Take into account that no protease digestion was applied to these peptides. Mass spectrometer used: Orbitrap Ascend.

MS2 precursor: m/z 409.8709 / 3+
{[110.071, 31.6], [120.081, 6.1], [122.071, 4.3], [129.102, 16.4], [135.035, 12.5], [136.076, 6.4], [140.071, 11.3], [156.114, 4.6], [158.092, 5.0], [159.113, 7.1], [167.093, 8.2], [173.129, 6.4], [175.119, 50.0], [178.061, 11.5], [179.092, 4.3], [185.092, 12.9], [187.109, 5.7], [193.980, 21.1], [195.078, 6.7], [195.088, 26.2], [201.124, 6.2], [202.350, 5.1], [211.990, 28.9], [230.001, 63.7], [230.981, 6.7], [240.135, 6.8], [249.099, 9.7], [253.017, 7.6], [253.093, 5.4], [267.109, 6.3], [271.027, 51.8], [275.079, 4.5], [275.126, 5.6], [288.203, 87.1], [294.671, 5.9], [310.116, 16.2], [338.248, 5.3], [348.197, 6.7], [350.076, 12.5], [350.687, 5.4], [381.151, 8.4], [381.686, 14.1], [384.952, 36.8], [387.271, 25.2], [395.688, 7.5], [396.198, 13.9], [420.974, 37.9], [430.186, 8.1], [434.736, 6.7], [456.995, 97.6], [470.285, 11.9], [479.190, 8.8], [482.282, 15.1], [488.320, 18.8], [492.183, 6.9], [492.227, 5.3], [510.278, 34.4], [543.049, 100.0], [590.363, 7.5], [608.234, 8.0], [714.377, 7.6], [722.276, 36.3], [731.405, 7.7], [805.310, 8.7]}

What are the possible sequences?
ETEHENTVLR
Match confidence: secure

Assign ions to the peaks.
110.07,immonium H
158.09,y1-NH3
175.12,y1
288.20,y2
381.15,internal-HEN
387.27,y3
434.74,y7++
479.19,b4-H2O
488.32,y4
608.23,b5-H2O
714.38,y6-NH3
722.28,b6-H2O
731.41,y6

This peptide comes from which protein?
Outer dense fiber protein 2 (ODF2, Q5BJF6), residues 171 to 180.